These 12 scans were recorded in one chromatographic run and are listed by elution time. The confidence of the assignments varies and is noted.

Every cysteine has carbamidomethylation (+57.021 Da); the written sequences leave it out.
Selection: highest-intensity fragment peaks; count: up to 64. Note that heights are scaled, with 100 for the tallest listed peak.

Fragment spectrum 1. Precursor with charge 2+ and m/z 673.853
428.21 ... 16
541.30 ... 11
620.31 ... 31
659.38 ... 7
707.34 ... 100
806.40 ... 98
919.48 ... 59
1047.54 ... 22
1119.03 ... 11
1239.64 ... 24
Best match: LGEQLVSSAEGTR (confidence 0.90)
Chemical formula: C55H95N17O22 | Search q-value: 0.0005 | Precursor neutral mass: 1345.691 Da
Marked peaks: 428.21 -> b4, 541.30 -> b5, 620.31 -> y6, 707.34 -> y7, 806.40 -> y8, 919.48 -> y9, 1047.54 -> y10

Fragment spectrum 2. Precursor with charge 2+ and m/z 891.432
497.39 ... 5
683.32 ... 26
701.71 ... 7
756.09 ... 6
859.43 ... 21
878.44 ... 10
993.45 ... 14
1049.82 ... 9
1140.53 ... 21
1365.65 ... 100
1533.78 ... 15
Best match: IVGM[Oxidation]PQFDGSSGLSNTR (confidence 0.90)
Chemical formula: C74H120N22O27S | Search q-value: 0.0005 | Precursor neutral mass: 1780.849 Da
Marked peaks: 683.32 -> y13++, 859.43 -> precursor-CH4SO++, 878.44 -> y9, 993.45 -> y10, 1140.53 -> y11, 1365.65 -> y13

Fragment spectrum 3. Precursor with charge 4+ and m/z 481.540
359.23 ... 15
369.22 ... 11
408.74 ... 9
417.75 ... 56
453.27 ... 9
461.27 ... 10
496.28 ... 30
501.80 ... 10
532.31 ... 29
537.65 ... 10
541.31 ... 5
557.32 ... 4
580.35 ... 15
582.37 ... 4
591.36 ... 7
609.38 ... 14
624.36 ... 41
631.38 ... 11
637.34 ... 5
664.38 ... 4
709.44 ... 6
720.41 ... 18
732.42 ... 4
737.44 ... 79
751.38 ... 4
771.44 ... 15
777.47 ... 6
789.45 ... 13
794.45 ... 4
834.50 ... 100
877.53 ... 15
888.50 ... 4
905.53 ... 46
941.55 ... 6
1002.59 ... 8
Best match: AIQLRPLEPAPIQHLAR (confidence 0.99)
Chemical formula: C87H147N27O22 | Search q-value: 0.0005 | Precursor neutral mass: 1922.131 Da
Marked peaks: 369.22 -> y6++, 417.75 -> y7++, 453.27 -> y8++, 461.27 -> b8++, 501.80 -> y9++, 537.65 -> y14+++, 557.32 -> y10-H2O++, 580.35 -> y15+++, 582.37 -> b5, 624.36 -> y5, 720.41 -> y6-NH3, 737.44 -> y6, 834.50 -> y7, 888.50 -> y8-NH3, 905.53 -> y8, 1002.59 -> y9

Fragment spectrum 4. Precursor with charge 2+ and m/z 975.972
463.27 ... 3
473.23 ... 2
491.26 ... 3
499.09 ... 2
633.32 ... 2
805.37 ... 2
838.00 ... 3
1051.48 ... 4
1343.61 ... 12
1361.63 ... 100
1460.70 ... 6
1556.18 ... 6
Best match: ETLFVPDVSSAGDEATNAK (confidence 0.60)
Precursor neutral mass: 1949.929 Da
Marked peaks: 473.23 -> b4-H2O, 491.26 -> b4, 633.32 -> y6, 805.37 -> y8, 1343.61 -> y14-H2O, 1361.63 -> y14, 1460.70 -> y15

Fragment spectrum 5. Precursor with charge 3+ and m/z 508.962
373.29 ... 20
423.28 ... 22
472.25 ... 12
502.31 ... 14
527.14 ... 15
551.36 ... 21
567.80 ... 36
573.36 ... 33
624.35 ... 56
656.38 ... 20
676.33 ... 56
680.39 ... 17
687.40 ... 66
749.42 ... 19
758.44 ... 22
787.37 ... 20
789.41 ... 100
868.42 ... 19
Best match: VPLIQESANAELLK (confidence 0.90)
Chemical formula: C68H117N17O22 | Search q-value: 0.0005 | Precursor neutral mass: 1523.864 Da
Marked peaks: 551.36 -> b5, 573.36 -> y5, 687.40 -> y6, 749.42 -> b7-H2O, 758.44 -> y7

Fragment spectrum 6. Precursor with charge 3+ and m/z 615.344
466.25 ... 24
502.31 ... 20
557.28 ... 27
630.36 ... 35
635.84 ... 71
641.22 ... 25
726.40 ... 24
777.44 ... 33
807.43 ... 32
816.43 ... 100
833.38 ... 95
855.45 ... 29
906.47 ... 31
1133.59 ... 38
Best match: IVFTIHNLEFGANAIGK (confidence 0.90)
Chemical formula: C86H134N22O23 | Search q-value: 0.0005 | Precursor neutral mass: 1843.010 Da
Marked peaks: 502.31 -> y5, 630.36 -> y7, 635.84 -> y12++, 777.44 -> y8, 807.43 -> y15-H2O++, 816.43 -> y15++, 906.47 -> y9, 1133.59 -> y11

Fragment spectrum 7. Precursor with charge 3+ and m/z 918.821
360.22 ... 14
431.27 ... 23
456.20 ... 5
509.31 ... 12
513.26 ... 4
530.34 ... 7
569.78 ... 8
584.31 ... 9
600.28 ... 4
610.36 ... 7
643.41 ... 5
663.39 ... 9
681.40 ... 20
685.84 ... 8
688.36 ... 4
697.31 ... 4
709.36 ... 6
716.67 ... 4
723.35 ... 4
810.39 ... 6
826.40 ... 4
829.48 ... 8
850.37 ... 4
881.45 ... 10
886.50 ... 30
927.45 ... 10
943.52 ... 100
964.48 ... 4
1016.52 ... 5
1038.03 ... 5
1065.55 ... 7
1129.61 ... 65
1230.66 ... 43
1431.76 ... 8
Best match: none found
Precursor neutral mass: 2753.441 Da

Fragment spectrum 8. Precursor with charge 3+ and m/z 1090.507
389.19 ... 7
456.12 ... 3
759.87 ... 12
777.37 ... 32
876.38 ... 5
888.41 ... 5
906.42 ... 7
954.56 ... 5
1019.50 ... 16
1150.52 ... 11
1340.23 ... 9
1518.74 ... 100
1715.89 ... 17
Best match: LM[Oxidation]DYGFHGPTM[Oxidation]SWPVPGTLMIEPTESESK (confidence 0.60)
Precursor neutral mass: 3268.499 Da
Marked peaks: 389.19 -> y7++, 759.87 -> y14++, 777.37 -> y7, 876.38 -> b15++, 906.42 -> y8, 1019.50 -> y9, 1150.52 -> y10, 1518.74 -> y14

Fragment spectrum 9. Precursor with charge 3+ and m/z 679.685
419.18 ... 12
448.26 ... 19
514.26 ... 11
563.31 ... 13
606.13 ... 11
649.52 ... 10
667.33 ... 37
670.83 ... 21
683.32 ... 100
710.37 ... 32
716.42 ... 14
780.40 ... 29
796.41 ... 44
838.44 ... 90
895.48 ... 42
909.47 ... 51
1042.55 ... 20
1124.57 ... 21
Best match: IVDWINATSGAAGAFDVTTK (confidence 0.90)
Chemical formula: C91H141N23O30 | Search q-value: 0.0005 | Precursor neutral mass: 2036.033 Da
Marked peaks: 514.26 -> b4, 563.31 -> y5, 710.37 -> y6, 838.44 -> y8, 895.48 -> b8-H2O, 909.47 -> y9, 1124.57 -> y12

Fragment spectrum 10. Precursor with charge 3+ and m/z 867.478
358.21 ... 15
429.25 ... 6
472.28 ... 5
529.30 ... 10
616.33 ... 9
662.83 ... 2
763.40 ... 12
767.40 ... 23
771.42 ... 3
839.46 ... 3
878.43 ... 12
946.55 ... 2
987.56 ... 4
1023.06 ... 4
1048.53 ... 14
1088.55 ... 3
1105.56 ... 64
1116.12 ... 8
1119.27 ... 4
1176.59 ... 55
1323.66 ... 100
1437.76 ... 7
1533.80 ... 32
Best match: no peptide assigned
Precursor neutral mass: 2599.412 Da

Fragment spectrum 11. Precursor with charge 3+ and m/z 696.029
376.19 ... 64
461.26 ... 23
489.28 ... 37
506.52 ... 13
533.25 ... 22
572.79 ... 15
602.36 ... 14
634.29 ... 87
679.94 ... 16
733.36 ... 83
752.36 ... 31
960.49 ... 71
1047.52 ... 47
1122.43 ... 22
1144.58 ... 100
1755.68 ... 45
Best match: FLDLLPENPSGGLVTWDGR (confidence 0.99)
Chemical formula: C95H144N24O29 | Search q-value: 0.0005 | Precursor neutral mass: 2085.065 Da
Marked peaks: 376.19 -> b3, 489.28 -> b4, 533.25 -> y4, 572.79 -> y11++, 602.36 -> b5, 634.29 -> y5, 733.36 -> y6, 960.49 -> y9, 1047.52 -> y10, 1144.58 -> y11

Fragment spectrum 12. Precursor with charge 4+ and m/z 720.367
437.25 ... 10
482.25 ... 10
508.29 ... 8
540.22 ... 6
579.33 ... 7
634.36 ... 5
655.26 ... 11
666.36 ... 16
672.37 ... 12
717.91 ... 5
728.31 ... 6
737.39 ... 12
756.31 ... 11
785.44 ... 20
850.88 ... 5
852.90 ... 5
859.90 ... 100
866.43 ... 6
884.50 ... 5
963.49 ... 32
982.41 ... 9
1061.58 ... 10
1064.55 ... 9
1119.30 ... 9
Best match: YLPLFWQLVPPSEEDTPEASAAYVR (confidence 0.90)
Chemical formula: C135H196N30O40 | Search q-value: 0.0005 | Precursor neutral mass: 2877.439 Da
Marked peaks: 437.25 -> y3, 482.25 -> y9++, 508.29 -> y4, 579.33 -> y5, 634.36 -> b5, 655.26 -> internal PPSEED, 666.36 -> y6, 737.39 -> y7, 785.44 -> internal PLFWQL, 850.88 -> y16-H2O++, 859.90 -> y16++, 866.43 -> y8, 963.49 -> y9, 1061.58 -> b8, 1064.55 -> y10

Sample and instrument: The sample was sourced from Arabidopsis thaliana. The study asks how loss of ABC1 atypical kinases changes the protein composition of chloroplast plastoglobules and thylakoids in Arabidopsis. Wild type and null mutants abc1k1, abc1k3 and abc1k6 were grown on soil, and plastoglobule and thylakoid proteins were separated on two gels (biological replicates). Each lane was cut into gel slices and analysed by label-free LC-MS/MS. Sample conditions: strain: Col-0; time: 2.5 weeks growth; medium: soil, 16 hour photoperiod. Proteolysis: trypsin. Mass spectrometer: Q Exactive.